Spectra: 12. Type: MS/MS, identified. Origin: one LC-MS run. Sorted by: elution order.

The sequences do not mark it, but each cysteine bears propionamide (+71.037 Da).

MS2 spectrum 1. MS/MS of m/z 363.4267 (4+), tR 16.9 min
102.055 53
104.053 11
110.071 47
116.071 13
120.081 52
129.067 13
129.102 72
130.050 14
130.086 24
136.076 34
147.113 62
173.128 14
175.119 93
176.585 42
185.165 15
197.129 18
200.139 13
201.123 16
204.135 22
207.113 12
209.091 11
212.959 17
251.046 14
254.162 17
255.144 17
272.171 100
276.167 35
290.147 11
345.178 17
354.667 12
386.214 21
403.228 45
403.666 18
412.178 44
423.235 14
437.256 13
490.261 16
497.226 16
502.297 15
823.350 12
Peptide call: KGCHPNDIENPR
ID confidence: 0.99
Next best: none
Peak assignments: Imm-E at 102.055, Imm-H at 110.071, y1 at 175.119, y2-H2O at 254.162, y2-NH3 at 255.144, y2 at 272.171, b6²⁺ at 354.667, y3 at 386.214, b7-NH3²⁺ at 403.666, b7²⁺ at 412.178, b4 at 497.226, b7 at 823.350

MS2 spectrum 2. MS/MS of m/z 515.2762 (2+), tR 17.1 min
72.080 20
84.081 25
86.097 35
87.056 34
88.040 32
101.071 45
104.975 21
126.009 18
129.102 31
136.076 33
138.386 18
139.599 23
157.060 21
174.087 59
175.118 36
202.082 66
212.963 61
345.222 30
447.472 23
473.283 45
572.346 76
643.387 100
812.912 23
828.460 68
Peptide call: NSGQAVQAVR
ID confidence: 0.99
Next best: none
Peak assignments: Imm-V at 72.080, a1 at 87.056, Imm-Q at 101.071, a2 at 174.087, y1 at 175.118, b2 at 202.082, y3 at 345.222, y4 at 473.283, y5 at 572.346, y6 at 643.387, y8 at 828.460

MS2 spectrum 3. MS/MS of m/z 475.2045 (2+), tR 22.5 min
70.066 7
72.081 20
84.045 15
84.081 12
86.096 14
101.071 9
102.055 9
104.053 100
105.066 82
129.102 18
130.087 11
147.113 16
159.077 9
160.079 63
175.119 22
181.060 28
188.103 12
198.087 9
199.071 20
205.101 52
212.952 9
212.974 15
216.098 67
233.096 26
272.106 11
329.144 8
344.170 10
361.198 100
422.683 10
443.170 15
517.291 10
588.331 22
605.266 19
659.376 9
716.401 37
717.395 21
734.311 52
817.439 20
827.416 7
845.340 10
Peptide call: SQEEDWR
ID confidence: 0.98
Next best: none
Peak assignments: Imm-E-H2O at 84.045, Imm-Q at 101.071, Imm-E at 102.055, y1 at 175.119, a2 at 188.103, b2-H2O at 198.087, b2-NH3 at 199.071, b2 at 216.098, y2-NH3 at 344.170, y2 at 361.198, y6-H2O²⁺ at 422.683, y4 at 605.266, y5 at 734.311, y6-NH3 at 845.340

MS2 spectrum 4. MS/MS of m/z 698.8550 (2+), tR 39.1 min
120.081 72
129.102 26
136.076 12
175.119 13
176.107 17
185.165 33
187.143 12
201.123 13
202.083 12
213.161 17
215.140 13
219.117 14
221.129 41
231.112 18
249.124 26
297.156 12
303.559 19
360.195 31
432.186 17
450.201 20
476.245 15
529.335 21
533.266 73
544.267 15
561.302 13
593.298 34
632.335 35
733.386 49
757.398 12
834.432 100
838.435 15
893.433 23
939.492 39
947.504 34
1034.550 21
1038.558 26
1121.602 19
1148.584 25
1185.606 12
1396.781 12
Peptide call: FTNSLTTVGSNQK
ID confidence: 0.99
Next best: none
Peak assignments: Imm-F at 120.081, y1-H2O at 129.102, internal LT-CO at 187.143, internal SL at 201.123, internal NS at 202.083, internal LT at 215.140, a2 at 221.129, b2-H2O at 231.112, b2 at 249.124, b4-H2O at 432.186, b4 at 450.201, y4 at 476.245, y5 at 533.266, y6 at 632.335, y7 at 733.386, y8 at 834.432, y9 at 947.504, y10 at 1034.550, y11 at 1148.584
Probable second peptide in the scan: VIM[+15.9949]VTGDHPITAK/2 at m/z 699.38, with b2 at 213.161, b3 at 360.195, y5 at 529.335, y8 at 838.435, y9 at 939.492, y10 at 1038.558

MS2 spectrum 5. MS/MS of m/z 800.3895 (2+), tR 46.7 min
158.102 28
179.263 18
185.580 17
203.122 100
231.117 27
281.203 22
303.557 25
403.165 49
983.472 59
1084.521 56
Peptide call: MVGDITGAQSYASTAK
ID confidence: 0.90
Next best: none
Peak assignments: a2 at 203.122, b2 at 231.117, b4 at 403.165, y10 at 983.472, y11 at 1084.521

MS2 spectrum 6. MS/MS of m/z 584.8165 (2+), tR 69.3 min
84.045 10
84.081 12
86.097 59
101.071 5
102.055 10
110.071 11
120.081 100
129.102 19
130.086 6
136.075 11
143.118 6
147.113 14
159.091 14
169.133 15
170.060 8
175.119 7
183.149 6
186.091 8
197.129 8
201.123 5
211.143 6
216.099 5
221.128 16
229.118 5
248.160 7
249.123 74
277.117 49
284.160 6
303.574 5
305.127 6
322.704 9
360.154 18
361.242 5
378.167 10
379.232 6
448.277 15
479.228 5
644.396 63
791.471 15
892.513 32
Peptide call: FETFPVSLTK
ID confidence: 0.99
Next best: none
Peak assignments: Imm-E-H2O at 84.045, Imm-K-NH3 at 84.081, Imm-L/I at 86.097, Imm-E at 102.055, Imm-F at 120.081, y1-H2O at 129.102, y1-NH3 at 130.086, y1 at 147.113, internal PV-CO at 169.133, internal PV at 197.129, internal SL at 201.123, y2 at 248.160, a2 at 249.123, b2 at 277.117, internal PVS at 284.160, y6²⁺ at 322.704, b3-H2O at 360.154, y3 at 361.242, b3 at 378.167, y4 at 448.277, y6 at 644.396, y7 at 791.471, y8 at 892.513

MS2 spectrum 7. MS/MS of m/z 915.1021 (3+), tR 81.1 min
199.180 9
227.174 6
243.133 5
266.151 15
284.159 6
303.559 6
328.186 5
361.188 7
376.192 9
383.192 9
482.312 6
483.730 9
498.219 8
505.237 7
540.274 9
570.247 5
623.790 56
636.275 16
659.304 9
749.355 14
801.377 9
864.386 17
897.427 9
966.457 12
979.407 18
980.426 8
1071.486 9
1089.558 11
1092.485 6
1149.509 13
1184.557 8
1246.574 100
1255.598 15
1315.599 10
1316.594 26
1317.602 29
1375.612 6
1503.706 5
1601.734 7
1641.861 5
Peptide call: VLDPNTQECLALEPGLDDIMENSR
ID confidence: 0.99
Next best: none
Peak assignments: internal LE at 243.133, b3 at 328.186, y3 at 376.192, internal PGLD at 383.192, internal PGLDD at 498.219, y4 at 505.237, internal PNTQE at 570.247, y11²⁺ at 623.790, y5 at 636.275, y6 at 749.355, y7 at 864.386, b8 at 897.427, y8 at 979.407, b9 at 1071.486, y9 at 1092.485, y10 at 1149.509, b10 at 1184.557, y11 at 1246.574, b11 at 1255.598, y12 at 1375.612

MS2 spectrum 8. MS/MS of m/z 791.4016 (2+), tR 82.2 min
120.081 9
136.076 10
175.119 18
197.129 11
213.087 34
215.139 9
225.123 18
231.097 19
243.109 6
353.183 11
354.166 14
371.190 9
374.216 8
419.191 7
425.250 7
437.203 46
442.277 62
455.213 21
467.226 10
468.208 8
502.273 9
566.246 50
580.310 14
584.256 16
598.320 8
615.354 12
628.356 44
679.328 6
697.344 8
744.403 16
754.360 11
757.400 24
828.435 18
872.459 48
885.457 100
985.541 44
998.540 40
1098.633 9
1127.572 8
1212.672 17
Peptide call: [-17.0265]-QLETELGAEWPGLR
ID confidence: 0.99
Next best: none
Peak assignments: y1 at 175.119, a2 at 197.129, internal ET-H2O at 213.087, b2 at 225.123, internal ET at 231.097, b3 at 354.166, y4-NH3 at 425.250, b4-H2O at 437.203, y4 at 442.277, b4 at 455.213, b5-H2O at 566.246, b5 at 584.256, y5 at 628.356, b6 at 697.344, b7 at 754.360, y6 at 757.400, y7 at 828.435, y8 at 885.457, y9 at 998.540
Probable second peptide in the scan: ELQNLIQELQQAR/2 at m/z 791.93, with b3 at 371.190, y3 at 374.216, y4 at 502.273, b5 at 598.320, y5 at 615.354, y6 at 744.403, y7 at 872.459, y8 at 985.541, y10 at 1212.672

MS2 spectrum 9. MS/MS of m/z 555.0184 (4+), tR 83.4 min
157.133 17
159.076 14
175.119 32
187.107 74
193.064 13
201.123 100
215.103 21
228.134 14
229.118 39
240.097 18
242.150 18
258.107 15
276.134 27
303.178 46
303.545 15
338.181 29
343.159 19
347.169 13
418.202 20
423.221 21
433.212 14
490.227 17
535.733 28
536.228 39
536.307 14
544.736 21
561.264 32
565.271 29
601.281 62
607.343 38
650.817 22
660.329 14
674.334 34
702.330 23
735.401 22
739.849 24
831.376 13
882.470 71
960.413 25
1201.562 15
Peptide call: DVQFAVEQVLQEEHFDAGR
ID confidence: 0.99
Next best: none
Peak assignments: y1 at 175.119, a2 at 187.107, b2 at 215.103, internal VQ at 228.134, internal EQ-H2O at 240.097, internal LQ at 242.150, internal EQ at 258.107, internal QF at 276.134, y3 at 303.178, b3 at 343.159, internal QFA at 347.169, y4 at 418.202, b4 at 490.227, y9-H2O²⁺ at 535.733, y9-NH3²⁺ at 536.228, y9²⁺ at 544.736, b5 at 561.264, y5 at 565.271, y10²⁺ at 601.281, y11²⁺ at 650.817, b6 at 660.329, y6 at 702.330, y7 at 831.376, y8 at 960.413, y10 at 1201.562
Probable second peptide in the scan: DIFQAIFEK/2 at m/z 555.79, with b2 at 229.118, y3 at 423.221, y4 at 536.307, y5 at 607.343, y6 at 735.401, y7 at 882.470

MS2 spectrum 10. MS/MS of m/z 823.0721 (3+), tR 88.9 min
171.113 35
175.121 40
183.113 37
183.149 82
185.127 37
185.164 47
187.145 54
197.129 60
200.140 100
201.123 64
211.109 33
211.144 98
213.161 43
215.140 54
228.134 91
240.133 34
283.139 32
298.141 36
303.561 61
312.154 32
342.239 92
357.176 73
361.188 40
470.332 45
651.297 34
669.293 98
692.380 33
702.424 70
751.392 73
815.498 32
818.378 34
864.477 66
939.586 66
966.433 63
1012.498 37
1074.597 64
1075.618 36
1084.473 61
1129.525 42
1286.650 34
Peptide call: TLHEGMPEAYNFDFITMKPIL
ID confidence: 0.90
Next best: none
Peak assignments: a2 at 187.145, b2-H2O at 197.129, b2 at 215.140, internal PEA at 298.141, y3 at 342.239, internal TMK at 361.188, y4 at 470.332, b6-H2O at 651.297, b6 at 669.293, y6 at 702.424, y12²⁺ at 751.392, y7 at 815.498, b9 at 966.433

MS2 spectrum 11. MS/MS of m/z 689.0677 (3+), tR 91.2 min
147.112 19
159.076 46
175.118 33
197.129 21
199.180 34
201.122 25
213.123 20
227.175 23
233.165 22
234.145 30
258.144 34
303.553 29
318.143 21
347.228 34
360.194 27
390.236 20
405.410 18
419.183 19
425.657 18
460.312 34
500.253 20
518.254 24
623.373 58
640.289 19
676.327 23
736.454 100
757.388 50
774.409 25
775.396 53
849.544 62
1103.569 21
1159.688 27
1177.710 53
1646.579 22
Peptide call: TGVTGPYVLGTGLILYLLSK
ID confidence: 0.99
Next best: none
Peak assignments: y1 at 147.112, b2 at 159.076, internal LI-CO at 199.180, internal VT at 201.122, internal LI at 227.175, y2 at 234.145, b3 at 258.144, internal GPY at 318.143, y3 at 347.228, internal ILY at 390.236, y4 at 460.312, y5 at 623.373, b7 at 676.327, y6 at 736.454, b8-H2O at 757.388, b8 at 775.396, y7 at 849.544, b12 at 1103.569, y11 at 1177.710

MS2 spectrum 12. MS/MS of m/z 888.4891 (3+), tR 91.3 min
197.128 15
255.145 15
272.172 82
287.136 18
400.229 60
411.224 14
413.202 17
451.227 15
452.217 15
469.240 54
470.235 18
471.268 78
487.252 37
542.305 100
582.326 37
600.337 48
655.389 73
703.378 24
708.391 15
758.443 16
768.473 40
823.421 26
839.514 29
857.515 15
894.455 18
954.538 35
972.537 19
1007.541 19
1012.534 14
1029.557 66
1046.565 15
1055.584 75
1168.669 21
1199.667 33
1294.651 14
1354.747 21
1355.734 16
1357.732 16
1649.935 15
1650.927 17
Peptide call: LQQYGIPVFIFSAGIGDVLEEVIR
ID confidence: 0.90
Next best: none
Peak assignments: y11²⁺ at 600.337, b6 at 703.378, y6 at 758.443, y7 at 857.515, y8 at 972.537, y9-NH3 at 1012.534, y9 at 1029.557, b9 at 1046.565, y11 at 1199.667, y13 at 1357.732

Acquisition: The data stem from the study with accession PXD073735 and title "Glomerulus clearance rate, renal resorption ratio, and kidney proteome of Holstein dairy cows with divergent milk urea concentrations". Source organism: Bos taurus. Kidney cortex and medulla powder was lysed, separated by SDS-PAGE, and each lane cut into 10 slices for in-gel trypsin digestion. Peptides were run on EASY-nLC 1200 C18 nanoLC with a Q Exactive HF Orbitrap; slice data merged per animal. Recorded for this sample: strain: German Holstein; material: kidney cortex and medulla; medium: total mixed ration, 15% crude protein. Digestion enzyme: trypsin. Acquisition instrument: Q Exactive HF.